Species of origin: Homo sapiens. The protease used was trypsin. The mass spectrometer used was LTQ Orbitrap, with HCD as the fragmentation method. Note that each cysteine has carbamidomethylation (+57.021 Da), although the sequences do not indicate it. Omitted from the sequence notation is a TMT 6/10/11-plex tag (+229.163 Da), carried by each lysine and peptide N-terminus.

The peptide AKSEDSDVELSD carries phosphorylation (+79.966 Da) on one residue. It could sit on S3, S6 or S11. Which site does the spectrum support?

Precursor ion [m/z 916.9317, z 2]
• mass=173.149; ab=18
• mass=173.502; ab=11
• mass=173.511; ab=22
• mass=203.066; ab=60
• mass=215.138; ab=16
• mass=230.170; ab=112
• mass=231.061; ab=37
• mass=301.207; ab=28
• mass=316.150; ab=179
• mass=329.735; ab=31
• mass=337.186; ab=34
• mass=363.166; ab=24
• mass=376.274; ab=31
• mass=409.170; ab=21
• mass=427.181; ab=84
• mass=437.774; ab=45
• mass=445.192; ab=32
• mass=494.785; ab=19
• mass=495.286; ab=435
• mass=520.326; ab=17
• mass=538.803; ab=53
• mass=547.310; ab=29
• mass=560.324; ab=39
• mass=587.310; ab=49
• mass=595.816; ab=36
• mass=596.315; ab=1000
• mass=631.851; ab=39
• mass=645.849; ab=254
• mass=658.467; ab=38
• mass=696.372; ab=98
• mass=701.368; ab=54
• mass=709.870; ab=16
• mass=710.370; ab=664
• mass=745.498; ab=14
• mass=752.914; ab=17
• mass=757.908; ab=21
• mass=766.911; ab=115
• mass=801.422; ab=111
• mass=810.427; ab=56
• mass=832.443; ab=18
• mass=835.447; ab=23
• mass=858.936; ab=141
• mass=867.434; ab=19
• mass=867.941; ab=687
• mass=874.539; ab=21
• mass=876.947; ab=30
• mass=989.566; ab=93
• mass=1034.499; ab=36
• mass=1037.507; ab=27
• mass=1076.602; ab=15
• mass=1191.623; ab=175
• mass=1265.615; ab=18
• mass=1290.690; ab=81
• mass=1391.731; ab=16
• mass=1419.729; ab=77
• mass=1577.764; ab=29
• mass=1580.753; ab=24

Fits S11, not S6: b7 2+ at 596.315, b8 2+ at 645.849 and b9 2+ at 710.370. Fits S11, not S3: b7 2+ at 596.315, b8 2+ at 645.849 and b9 2+ at 710.370. site: S11 | peptide: AKSEDSDVELS(ph)D.

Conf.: 99%
Identified fragments:
| m/z | ion |
|---|---|
| 301.207 | b1 |
| 658.467 | b2 |
| 745.498 | b3 |
| 874.539 | b4 |
| 989.566 | b5 |
| 1076.602 | b6 |
| 538.803 | b6 2+ |
| 1191.623 | b7 |
| 596.315 | b7 2+ |
| 1290.690 | b8 |
| 645.849 | b8 2+ |
| 1419.729 | b9 |
| 710.370 | b9 2+ |
| 766.911 | b10 2+ |
| 203.066 | y2-H3PO4 |
| 316.150 | y3-H3PO4 |
| 445.192 | y4-H3PO4 |
| 587.310 | b7-H2O 2+ |
| 701.368 | b9-H2O 2+ |
| 757.908 | b10-H2O 2+ |
| 801.422 | b11-H3PO4 2+ |
| 1391.731 | a9 |
| 867.941 | precursor-H3PO4 2+ |
| 230.170 | whole tag |